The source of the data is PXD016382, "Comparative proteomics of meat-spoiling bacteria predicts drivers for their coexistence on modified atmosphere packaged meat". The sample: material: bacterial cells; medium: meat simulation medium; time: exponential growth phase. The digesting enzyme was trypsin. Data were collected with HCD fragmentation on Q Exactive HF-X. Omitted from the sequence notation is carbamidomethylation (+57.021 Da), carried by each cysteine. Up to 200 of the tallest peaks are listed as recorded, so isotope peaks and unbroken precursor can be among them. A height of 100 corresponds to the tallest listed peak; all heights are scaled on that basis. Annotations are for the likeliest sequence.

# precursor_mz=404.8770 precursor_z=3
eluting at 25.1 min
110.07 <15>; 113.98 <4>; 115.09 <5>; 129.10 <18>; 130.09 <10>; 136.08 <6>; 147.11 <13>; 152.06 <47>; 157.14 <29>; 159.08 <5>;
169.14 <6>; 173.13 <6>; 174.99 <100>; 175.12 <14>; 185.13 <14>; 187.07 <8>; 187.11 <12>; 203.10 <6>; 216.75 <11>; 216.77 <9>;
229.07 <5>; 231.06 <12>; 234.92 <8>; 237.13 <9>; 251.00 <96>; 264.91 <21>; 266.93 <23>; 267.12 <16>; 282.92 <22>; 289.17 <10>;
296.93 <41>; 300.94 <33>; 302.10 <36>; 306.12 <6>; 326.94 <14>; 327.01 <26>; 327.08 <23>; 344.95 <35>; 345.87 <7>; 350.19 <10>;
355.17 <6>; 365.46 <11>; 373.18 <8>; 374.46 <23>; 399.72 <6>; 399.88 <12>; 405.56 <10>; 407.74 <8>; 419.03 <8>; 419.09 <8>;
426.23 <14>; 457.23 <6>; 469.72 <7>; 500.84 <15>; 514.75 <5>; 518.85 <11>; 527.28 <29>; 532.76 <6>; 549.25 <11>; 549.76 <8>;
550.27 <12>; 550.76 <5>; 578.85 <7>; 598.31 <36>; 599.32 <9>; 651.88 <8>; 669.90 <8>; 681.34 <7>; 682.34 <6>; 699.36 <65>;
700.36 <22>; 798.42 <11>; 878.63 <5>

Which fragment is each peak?
y1	175.12
y2	289.17
y3	426.23
y4	527.28
y5	598.31
y6	699.36
y6^2+	350.19
y7	798.42
y7^2+	399.72
y8^2+	457.23
y9^2+	514.75
y10^2+	550.27
b2	185.13
a2	157.14
internal-ADD	302.10
imm(H)	110.07
y5 isotope	599.32
y6 isotope	700.36

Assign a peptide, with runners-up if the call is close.
IADDVTATHNR
Match probability: 0.99

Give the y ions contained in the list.
y1, y2, y3, y4, y5, y6, y7, y8, y9 and y10.

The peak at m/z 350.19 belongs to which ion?
The ion at m/z 350.19 is y6^2+, corresponding to the last 6 residues (TATHNR), charge 2+.

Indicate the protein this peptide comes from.
Hydrolase (CKN69_06860, A0A7Z8CYS2, Carnobacterium divergens), residues 257 to 267.

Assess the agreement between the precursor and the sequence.
Against the calculated m/z of 404.8704, the error is +16.2 ppm.